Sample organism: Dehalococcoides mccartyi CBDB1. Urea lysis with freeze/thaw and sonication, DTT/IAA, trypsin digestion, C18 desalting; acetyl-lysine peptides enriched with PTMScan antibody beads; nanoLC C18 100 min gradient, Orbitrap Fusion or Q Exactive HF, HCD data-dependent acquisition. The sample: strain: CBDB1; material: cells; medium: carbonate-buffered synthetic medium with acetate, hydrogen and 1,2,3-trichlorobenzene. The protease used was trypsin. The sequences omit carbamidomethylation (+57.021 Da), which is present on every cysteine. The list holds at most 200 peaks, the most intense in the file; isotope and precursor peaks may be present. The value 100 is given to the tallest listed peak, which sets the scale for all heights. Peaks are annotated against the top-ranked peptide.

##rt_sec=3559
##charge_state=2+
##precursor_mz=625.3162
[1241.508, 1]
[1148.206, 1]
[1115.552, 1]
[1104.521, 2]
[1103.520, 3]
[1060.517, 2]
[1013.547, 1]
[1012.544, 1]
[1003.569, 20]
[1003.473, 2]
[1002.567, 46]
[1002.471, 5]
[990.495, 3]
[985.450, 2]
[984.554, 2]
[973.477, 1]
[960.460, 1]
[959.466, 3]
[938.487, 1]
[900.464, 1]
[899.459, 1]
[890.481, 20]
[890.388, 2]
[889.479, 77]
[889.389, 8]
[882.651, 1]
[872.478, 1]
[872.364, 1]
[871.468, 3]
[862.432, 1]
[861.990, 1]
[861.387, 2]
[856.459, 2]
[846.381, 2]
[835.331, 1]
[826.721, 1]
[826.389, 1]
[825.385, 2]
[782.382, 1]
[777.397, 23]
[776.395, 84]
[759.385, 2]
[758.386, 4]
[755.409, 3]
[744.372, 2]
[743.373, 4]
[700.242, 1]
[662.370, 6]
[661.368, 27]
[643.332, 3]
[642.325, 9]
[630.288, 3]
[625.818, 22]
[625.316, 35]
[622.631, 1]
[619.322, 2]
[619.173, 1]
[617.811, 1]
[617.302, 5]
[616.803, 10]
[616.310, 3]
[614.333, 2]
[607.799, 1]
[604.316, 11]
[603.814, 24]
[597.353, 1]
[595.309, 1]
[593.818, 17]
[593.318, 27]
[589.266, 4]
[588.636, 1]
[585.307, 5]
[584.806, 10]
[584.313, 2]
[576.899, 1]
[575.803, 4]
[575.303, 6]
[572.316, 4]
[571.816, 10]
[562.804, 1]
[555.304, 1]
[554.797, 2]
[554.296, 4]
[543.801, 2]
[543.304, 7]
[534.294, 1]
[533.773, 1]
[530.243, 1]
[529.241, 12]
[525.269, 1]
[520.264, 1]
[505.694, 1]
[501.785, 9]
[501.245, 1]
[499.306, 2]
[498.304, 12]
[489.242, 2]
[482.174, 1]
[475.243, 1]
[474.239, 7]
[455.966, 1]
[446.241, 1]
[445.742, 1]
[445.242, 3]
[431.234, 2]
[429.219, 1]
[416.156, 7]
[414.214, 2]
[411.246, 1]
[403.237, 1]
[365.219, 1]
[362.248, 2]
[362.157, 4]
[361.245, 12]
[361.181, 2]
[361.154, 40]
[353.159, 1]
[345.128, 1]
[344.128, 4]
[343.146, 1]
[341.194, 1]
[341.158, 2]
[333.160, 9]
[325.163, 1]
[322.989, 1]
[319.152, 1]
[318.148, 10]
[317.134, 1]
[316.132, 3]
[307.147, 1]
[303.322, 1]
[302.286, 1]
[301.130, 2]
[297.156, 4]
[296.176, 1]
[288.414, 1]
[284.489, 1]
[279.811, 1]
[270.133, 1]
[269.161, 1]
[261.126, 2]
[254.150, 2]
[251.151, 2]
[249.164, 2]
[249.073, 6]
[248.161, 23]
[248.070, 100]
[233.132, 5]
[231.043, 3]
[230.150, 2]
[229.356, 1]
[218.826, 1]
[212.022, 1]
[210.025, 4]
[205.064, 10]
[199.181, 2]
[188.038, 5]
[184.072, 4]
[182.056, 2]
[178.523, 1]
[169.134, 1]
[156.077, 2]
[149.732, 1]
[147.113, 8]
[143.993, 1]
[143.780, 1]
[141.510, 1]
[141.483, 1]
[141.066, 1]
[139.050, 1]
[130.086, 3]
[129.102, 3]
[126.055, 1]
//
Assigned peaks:
m/z 147.113: y(1) +K
m/z 248.161: y(2) +T
m/z 361.245: y(3) +I
m/z 498.304: y(4) +H
m/z 661.368: y(5) +Y
m/z 776.395: y(6) +D
m/z 889.479: y(7) +I
m/z 445.242: y(7)²⁺
m/z 1002.567: y(8) +L
m/z 501.785: y(8)²⁺
m/z 575.303: y(9)²⁺ +M(ox)
m/z 248.070: b(2) +(carb)-GM(ox)
m/z 361.154: b(3) +L
m/z 474.239: b(4) +I
m/z 589.266: b(5) +D
m/z 889.389: b(7) +YH
m/z 1002.471: b(8) +I
m/z 1103.520: b(9) +T
m/z 129.102: y(1)-H2O
m/z 130.086: y(1)-NH3
m/z 230.150: y(2)-H2O
m/z 758.386: y(6)-H2O
m/z 871.468: y(7)-H2O
m/z 984.554: y(8)-H2O
m/z 543.304: y(9)-CH4SO²⁺
m/z 184.072: b(2)-CH4SO
m/z 297.156: b(3)-CH4SO
m/z 343.146: b(3)-H2O
m/z 525.269: b(5)-CH4SO
m/z 825.385: b(7)-CH4SO
m/z 333.160: a(3)
m/z 446.241: a(4)
m/z 593.318: parent-CH4SO²⁺
m/z 616.310: parent-H2O²⁺
m/z 616.803: parent-NH3²⁺
m/z 625.316: parent²⁺
m/z 233.132: int. M(ox)L-CO
m/z 251.151: int. HI
m/z 261.126: int. M(ox)L
m/z 301.130: int. YH
m/z 414.214: int. YHI
m/z 416.156: int. DYH
m/z 489.242: int. M(ox)LID
m/z 529.241: int. IDYH
m/z 249.073: b(2) iso1
m/z 249.164: y(2) iso1
m/z 362.157: b(3) iso1
m/z 362.248: y(3) iso1
m/z 445.742: y(7)²⁺ iso1
m/z 475.243: b(4) iso1
m/z 499.306: y(4) iso1
m/z 530.243: int. IDYH iso1
m/z 543.801: y(9)-CH4SO²⁺ iso1
m/z 575.803: y(9)²⁺ iso1
m/z 593.818: parent-CH4SO²⁺ iso1
m/z 617.302: parent-NH3²⁺ iso1
m/z 625.818: parent²⁺ iso1
m/z 662.370: y(5) iso1
m/z 759.385: y(6)-H2O iso1
m/z 777.397: y(6) iso1
m/z 826.389: b(7)-CH4SO iso1
m/z 872.478: y(7)-H2O iso1
m/z 890.388: b(7) iso1
m/z 890.481: y(7) iso1
m/z 1003.473: b(8) iso1
m/z 1003.569: y(8) iso1
m/z 1104.521: b(9) iso1
Sequence: (carb)-GM(ox)LIDYHITK
Certainty: 75%
Measured neutral mass: 1248.618 Da